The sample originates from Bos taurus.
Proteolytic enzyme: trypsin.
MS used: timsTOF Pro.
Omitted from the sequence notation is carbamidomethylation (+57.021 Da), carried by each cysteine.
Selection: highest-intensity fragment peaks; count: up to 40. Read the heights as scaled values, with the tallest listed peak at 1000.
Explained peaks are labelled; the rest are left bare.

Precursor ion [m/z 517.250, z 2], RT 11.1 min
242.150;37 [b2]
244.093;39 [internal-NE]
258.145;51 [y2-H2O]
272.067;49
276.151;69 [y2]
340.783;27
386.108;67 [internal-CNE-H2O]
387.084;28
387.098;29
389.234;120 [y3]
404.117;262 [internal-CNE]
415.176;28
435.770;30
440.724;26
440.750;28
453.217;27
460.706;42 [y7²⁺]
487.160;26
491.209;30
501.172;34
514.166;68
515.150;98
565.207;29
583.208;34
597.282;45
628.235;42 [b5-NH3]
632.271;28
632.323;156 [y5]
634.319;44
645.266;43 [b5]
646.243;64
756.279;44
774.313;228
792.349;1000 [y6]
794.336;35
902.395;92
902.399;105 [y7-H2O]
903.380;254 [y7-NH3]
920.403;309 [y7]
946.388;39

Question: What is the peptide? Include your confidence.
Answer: IQCNELEK (very strong)

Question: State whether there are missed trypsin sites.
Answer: No.

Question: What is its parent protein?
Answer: Sideroflexin-4 (SFXN4, Q3T0M2), residues 289 to 296.

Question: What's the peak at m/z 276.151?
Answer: Identity of m/z 276.151: y2 - the last 2 residues (EK), charge 1+.